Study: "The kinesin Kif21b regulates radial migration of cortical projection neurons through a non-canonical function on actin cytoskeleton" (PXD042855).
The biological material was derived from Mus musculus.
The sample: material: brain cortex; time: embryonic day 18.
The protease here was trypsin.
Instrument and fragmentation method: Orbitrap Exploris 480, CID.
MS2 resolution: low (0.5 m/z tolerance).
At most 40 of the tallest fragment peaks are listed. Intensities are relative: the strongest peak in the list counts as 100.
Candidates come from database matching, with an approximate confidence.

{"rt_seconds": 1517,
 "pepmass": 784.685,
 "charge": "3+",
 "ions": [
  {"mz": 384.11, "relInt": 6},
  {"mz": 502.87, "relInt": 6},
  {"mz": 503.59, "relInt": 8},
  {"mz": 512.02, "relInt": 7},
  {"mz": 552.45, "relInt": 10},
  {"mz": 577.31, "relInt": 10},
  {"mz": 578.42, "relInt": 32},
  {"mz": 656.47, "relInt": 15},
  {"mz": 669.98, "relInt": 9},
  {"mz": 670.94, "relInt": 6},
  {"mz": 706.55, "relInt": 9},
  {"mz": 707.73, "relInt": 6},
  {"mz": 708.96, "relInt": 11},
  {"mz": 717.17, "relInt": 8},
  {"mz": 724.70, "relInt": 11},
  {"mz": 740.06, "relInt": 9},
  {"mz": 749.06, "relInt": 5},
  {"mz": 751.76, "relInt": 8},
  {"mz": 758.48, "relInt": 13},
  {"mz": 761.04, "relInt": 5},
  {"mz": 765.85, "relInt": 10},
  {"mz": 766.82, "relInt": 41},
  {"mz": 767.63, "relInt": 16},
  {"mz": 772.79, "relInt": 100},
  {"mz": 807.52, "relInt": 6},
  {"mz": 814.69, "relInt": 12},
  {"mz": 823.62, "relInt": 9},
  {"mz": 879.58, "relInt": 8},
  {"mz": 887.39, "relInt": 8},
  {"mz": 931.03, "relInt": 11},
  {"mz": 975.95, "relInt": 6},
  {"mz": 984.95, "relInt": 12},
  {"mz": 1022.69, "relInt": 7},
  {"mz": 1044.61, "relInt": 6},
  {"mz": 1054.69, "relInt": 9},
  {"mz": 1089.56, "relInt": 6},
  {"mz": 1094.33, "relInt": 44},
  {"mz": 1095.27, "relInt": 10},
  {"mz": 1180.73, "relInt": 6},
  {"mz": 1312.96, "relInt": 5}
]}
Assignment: APNTPASGAN[Deamidated]GDGSMSQTQSGSTVK selected as M+1 (prob. 90%)
Molecular formula: C92H151N29O41S | Monoisotopic mass: 2350.0343 Da | Matched intensity: 60% | Cleavages seen: 9 of 24 | Protein: Protease 1 (P15636) | Taxon: Achromobacter lyticus | Order not fixed by the main ion series: A1-A6, S7-D12, G13-S14, G21-K25
Marked peaks: 512.02 y10++, 552.45 b6, 577.31 y11++, 578.42 y6, 656.47 b15-H2O++, 706.55 y7, 708.96 b16++, 772.79 b17++, 807.52 y8, 814.69 b18-H2O++, 823.62 b18++, 887.39 b19++, 931.03 b20++, 1022.69 y10, 1044.61 b23-H2O++, 1054.69 b12, 1094.33 b24-H2O++, 1180.73 b14-H2O